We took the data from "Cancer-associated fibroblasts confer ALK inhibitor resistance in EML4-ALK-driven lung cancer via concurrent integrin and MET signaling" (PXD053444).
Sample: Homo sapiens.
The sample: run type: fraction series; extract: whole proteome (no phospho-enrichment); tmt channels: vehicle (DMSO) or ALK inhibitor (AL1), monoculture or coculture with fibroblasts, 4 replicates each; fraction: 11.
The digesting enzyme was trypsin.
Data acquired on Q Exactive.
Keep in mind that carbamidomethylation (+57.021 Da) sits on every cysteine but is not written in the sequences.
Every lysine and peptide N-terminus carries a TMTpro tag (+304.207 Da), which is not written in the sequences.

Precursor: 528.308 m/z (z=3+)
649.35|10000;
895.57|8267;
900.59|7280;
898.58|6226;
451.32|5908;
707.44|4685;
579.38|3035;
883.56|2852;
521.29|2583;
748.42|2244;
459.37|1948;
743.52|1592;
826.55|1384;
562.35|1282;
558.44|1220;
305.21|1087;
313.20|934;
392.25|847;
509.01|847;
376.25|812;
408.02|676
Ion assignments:
m/z 451.32: y1 +K
m/z 579.38: y2 +Q
m/z 707.44: y4 +GA
m/z 392.25: b1 +S
m/z 521.29: b2 +E
m/z 649.35: b3 +Q
m/z 748.42: b4 +V
m/z 562.35: y2-NH3
m/z 305.21: whole tag
Suggested sequence: SEQVQGAQK 99%
Mods: only the fixed ones | Calculated mass: 1581.8972 Da | Explained intensity: 48% | Bonds covered: 7 of 8 | From protein: Tyrosine-protein kinase JAK1 (JAK1, P23458) | Organism: Homo sapiens | Residues the ladder does not order: G6-A7